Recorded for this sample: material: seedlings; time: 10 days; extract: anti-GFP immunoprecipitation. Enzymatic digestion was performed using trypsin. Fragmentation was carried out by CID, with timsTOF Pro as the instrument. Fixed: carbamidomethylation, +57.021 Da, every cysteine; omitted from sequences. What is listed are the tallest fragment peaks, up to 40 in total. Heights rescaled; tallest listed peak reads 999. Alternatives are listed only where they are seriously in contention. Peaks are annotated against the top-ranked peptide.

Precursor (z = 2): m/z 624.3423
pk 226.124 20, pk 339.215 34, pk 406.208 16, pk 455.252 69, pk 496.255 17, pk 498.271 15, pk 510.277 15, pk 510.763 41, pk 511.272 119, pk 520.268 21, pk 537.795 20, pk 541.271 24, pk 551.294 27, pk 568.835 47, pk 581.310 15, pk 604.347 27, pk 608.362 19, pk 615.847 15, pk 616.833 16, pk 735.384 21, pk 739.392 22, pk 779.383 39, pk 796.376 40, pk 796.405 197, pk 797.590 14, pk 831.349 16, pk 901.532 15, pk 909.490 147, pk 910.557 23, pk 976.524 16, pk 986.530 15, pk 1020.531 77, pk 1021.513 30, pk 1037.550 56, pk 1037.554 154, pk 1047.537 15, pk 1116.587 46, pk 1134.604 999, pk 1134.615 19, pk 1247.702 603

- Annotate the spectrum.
  455.25: y8++, 496.26: y4+, 510.28: y9-H2O++, 510.76: y9-NH3++, 779.38: y7-NH3+, 796.41: y7+, 909.49: y8+, 1020.53: y9-NH3+, 1037.55: y9+, 1116.59: y10-H2O+, 1134.60: y10+

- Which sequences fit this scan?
  - IPQIGDKFSSR | secure

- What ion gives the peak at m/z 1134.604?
  At m/z 1134.604 the ion is y10+, which denotes the last 10 residues (PQIGDKFSSR), charge 1+.

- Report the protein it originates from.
  DNA-directed RNA polymerase II subunit 2 (NRPB2, P38420), residues 934 to 944 (shared; other genes: 1).

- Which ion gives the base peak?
  That's y10+ at m/z 1134.604, in other words the last 10 residues (PQIGDKFSSR), charge 1+.

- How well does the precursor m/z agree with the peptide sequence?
  The m/z calculates to 624.3408, so the error is +2.5 ppm.